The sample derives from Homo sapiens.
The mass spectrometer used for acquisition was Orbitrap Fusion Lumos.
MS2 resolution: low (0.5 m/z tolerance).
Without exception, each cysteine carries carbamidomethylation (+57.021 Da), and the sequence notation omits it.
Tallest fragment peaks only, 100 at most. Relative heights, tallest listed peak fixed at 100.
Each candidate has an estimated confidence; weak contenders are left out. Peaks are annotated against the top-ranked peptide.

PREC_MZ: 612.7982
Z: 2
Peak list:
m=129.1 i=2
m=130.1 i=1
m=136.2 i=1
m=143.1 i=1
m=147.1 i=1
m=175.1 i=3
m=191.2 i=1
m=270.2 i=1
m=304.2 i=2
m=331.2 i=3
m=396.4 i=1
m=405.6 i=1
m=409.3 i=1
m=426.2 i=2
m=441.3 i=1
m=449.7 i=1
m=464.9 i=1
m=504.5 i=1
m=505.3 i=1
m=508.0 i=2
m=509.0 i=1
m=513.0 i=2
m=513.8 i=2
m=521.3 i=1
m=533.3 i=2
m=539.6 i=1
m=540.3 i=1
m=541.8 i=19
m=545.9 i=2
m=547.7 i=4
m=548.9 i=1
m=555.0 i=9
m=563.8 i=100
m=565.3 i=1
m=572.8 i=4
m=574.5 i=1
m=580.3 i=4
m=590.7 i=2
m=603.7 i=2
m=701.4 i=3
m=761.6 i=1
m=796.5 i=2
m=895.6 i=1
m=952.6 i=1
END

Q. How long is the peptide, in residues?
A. Residue count: 11.

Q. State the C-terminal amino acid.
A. Arginine, i.e. R.

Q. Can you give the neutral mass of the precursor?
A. Using (m/z − 1.00728) × 2, the mass is 1223.582 Da.

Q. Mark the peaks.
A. 563.8 is prec-H3PO4²⁺; 555.0 is y5; 701.4 is y7-H3PO4; 331.2 is y3; 175.1 is y1; 603.7 is prec-H2O²⁺; 426.2 is b4; 796.5 is b8-H3PO4

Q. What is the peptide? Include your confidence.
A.
1. TPARPFGS[Phospho]VGR - very strong, 99%

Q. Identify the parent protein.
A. Centrosomal protein of 170 kDa protein B (CEP170B, Q9Y4F5), residues 485 to 495.

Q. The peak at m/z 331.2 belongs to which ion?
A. Identity of m/z 331.2: y3 - the last 3 residues (VGR), charge 1+.

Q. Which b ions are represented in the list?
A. b4.

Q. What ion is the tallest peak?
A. At m/z 563.8 the ion is prec-H3PO4²⁺, which denotes the whole peptide after loss of phosphoric acid.